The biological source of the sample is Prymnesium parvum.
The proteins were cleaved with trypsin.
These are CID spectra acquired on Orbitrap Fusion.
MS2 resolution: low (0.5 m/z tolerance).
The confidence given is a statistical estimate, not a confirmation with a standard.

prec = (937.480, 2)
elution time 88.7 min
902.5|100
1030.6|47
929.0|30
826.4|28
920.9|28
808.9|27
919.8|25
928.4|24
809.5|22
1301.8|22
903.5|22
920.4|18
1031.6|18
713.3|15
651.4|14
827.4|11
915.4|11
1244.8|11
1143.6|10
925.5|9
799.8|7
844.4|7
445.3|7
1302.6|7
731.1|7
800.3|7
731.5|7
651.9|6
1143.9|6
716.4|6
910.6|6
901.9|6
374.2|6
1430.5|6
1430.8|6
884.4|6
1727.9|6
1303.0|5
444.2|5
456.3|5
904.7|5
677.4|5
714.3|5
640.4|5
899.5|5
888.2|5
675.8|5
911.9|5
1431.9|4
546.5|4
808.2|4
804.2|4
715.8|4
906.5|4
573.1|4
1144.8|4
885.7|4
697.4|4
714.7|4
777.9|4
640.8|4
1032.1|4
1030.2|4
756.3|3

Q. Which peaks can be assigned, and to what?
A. 374.2 = y4, 445.3 = y5, 546.5 = y6, 677.4 = y7, 902.5 = y9, 1030.6 = y10, 1143.6 = y11, 1244.8 = y12, 1301.8 = y13, 651.4 = y13²⁺, 1430.8 = y14, 808.9 = y15²⁺, 444.2 = b3, 731.5 = b6, 844.4 = b7, 1727.9 = b16, 884.4 = y9-H2O, 713.3 = b6-H2O, 826.4 = b7-H2O, 928.4 = precursor-H2O²⁺, 714.3 = b6-H2O iso1, 827.4 = b7-H2O iso1, 903.5 = y9 iso1, 1031.6 = y10 iso1, 1302.6 = y13 iso1, 1431.9 = y14 iso1

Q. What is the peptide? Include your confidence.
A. AWWEGTIKPQMTAGGLK
Assignment confidence: 0.99

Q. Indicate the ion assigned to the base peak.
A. The ion at m/z 902.5 is y9, corresponding to the last 9 residues (PQMTAGGLK), charge 1+.

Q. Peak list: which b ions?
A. b3, b6, b7 and b16.

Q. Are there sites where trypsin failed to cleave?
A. None.

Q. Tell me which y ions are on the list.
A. y4, y5, y6, y7, y9, y10, y11, y12, y13, y14 and y15.